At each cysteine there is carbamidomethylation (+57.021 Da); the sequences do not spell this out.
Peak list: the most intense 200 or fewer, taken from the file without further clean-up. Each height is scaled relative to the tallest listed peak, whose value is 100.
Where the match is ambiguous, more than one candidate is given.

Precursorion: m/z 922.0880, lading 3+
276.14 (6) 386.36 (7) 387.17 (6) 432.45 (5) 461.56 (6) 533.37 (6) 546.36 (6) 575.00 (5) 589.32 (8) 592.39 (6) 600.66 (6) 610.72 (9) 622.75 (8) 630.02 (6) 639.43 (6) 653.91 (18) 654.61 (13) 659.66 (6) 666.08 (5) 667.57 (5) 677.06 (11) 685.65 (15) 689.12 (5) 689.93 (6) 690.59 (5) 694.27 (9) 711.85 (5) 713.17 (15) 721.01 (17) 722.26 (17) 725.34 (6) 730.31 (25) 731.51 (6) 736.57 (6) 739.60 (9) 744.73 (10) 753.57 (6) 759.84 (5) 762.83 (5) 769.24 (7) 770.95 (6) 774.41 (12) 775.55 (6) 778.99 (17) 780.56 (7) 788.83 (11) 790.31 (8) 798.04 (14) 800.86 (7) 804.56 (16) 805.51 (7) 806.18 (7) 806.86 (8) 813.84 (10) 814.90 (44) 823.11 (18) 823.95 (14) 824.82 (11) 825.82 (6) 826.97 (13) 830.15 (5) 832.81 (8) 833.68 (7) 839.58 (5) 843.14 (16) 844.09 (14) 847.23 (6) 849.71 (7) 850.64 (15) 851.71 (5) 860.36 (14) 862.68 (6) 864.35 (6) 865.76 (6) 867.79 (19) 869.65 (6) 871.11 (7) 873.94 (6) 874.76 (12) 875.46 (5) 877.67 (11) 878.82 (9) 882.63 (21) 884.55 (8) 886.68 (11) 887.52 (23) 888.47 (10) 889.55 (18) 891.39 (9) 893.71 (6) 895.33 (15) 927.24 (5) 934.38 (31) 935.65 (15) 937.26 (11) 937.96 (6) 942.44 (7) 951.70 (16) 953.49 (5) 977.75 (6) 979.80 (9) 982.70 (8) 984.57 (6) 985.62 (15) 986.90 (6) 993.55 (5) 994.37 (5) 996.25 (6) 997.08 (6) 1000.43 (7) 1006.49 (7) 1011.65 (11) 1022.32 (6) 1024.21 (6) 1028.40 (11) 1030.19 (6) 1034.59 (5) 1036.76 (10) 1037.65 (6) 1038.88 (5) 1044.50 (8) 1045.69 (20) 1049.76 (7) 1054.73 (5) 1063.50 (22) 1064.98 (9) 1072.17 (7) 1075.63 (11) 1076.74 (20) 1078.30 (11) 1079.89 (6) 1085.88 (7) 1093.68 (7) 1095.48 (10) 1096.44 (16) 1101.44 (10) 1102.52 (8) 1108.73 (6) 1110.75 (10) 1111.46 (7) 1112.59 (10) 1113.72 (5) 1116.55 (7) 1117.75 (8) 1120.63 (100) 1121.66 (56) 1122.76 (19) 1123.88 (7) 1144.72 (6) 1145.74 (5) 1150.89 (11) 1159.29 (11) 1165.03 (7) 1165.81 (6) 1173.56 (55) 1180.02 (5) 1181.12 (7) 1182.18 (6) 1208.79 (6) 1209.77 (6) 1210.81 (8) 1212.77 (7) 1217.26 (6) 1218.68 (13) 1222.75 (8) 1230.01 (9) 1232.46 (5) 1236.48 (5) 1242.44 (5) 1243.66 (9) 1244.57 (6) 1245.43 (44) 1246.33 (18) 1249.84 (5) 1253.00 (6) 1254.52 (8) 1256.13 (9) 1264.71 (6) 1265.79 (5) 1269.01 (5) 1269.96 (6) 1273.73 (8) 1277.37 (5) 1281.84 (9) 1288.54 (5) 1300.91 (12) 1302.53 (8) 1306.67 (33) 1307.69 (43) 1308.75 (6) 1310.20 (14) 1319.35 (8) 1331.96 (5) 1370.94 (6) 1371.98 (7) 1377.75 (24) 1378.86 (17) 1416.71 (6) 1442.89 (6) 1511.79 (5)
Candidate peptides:
  QFGAECKYQFQAWGECDLNTALK, probability 99%
PTMs: only the fixed ones
Calculated mass: 2763.2421 Da
Precursor mass error: +0.0 ppm
Backbone bonds with an ion: 13 of 22
Measured neutral mass: 2763.242 Da
Residues whose order the peaks leave open: Q1-F2, G3-A4, K7-Y8, F10-Q11, D17-L18, N19-K23
Peak labels: 276.14 b2, 533.37 b5, 546.36 y5, 653.91 y11++, 694.27 b11++, 721.01 b12-H2O++, 774.41 y7, 775.55 y7 isotope, 823.11 b13++, 826.97 y14++, 934.38 y8, 984.57 b8, 1036.76 y17++, 1063.50 y9, 1095.48 b9-NH3, 1112.59 b9, 1113.72 b9 isotope, 1120.63 y10, 1121.66 y10 isotope, 1181.12 y19++, 1245.43 y21++, 1306.67 y11, 1377.75 y12, 1378.86 y12 isotope

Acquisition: The sample was taken from Gallus gallus. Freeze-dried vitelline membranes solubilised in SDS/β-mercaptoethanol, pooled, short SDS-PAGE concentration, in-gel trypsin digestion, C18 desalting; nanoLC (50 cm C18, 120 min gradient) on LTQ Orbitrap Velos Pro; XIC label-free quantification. Protease: trypsin. Recorded on LTQ Orbitrap Velos. Fragment tolerance: 0.5 m/z.